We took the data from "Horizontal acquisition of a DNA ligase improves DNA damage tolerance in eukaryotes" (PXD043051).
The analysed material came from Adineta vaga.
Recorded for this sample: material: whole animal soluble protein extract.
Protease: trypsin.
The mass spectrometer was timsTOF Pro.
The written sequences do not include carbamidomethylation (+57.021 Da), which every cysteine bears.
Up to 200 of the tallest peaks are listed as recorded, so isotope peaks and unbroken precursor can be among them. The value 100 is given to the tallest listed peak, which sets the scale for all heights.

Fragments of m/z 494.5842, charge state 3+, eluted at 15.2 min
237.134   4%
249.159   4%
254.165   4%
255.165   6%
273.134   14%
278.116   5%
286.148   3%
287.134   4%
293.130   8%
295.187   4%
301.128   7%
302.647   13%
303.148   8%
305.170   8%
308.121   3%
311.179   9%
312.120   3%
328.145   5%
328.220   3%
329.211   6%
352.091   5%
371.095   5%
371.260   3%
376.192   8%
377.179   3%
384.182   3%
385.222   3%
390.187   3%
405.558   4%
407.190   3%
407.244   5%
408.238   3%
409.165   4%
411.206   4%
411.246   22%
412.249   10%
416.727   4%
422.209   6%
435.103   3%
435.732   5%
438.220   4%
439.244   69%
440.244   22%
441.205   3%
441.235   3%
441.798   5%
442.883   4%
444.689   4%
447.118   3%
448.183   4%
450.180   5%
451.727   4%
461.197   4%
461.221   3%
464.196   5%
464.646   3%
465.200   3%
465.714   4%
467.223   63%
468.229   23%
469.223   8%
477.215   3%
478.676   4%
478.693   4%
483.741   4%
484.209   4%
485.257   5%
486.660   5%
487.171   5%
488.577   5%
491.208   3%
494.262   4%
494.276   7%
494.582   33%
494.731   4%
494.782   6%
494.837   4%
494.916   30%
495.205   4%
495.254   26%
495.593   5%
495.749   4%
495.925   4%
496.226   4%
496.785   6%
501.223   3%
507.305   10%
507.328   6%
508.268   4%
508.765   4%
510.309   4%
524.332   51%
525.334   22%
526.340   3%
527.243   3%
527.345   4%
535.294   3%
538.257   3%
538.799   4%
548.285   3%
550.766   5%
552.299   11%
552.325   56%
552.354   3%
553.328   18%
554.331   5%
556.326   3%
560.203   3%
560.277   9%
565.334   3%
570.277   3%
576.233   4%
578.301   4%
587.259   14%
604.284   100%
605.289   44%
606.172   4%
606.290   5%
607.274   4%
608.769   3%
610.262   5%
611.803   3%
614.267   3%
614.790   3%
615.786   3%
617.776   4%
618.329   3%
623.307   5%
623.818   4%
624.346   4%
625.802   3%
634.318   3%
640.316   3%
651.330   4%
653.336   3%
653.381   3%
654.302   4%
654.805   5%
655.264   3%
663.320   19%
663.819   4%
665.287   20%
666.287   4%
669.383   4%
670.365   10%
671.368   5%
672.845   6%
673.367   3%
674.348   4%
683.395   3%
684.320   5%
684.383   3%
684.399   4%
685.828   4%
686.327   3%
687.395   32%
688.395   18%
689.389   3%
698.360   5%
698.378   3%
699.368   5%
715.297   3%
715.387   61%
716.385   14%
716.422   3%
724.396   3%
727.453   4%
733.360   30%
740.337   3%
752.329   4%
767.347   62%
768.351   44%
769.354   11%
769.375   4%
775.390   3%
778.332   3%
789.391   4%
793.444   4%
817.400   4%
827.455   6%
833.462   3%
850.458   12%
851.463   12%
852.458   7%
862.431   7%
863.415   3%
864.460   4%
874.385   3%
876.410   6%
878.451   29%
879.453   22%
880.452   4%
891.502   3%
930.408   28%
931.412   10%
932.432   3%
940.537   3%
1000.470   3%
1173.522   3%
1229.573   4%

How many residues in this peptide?
11 residues in total.

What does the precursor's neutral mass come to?
A neutral mass of 1480.731 Da follows from (m/z − 1.00728) × 3.

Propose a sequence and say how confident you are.
RPGQIYYHYER
Est. probability: 99%
Not ruled out: none in contention

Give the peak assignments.
237.134 = b2-NH3, 254.165 = b2, 273.134 = internal YH-CO, 286.148 = y2-H2O, 287.134 = y2-NH3, 301.128 = internal YH, 302.647 = y4(2+), 303.148 = y4(2+) iso1, 311.179 = b3, 384.182 = y5(2+), 411.246 = a4, 412.249 = a4 iso1, 422.209 = b4-NH3, 439.244 = b4, 440.244 = b4 iso1, 464.196 = internal YYH, 465.200 = internal YYH iso1, 465.714 = y6(2+), 467.223 = y3, 468.229 = y3 iso1, 488.577 = parent-H2O(3+), 494.582 = parent(3+), 508.268 = b8(2+), 508.765 = b8(2+) iso1, 524.332 = a5, 525.334 = a5 iso1, 526.340 = a5 iso2, 535.294 = b5-NH3, 552.325 = b5, 553.328 = b5 iso1, 554.331 = b5 iso2, 587.259 = y4-NH3, 604.284 = y4, 605.289 = y4 iso1, 606.290 = y4 iso2, 614.790 = y9(2+), 654.302 = b10(2+), 654.805 = y10-NH3(2+), 663.320 = y10(2+), 663.819 = y10(2+) iso1, 687.395 = a6, 688.395 = a6 iso1, 698.360 = b6-NH3, 715.387 = b6, 716.385 = b6 iso1, 767.347 = y5, 768.351 = y5 iso1, 769.354 = y5 iso2, 850.458 = a7, 851.463 = a7 iso1, 878.451 = b7, 879.453 = b7 iso1, 880.452 = b7 iso2, 930.408 = y6, 931.412 = y6 iso1

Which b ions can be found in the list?
b2, b3, b4, b5, b6, b7, b8 and b10.

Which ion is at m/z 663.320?
The peak at m/z 663.320 belongs to y10(2+), i.e. the last 10 residues (PGQIYYHYER), charge 2+.

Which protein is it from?
Uncharacterized protein (XAT740_LOCUS28526, A0A815DCV6, Adineta ricciae), residues 114 to 124.

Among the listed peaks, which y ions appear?
y3, y4, y5, y6, y9 and y10.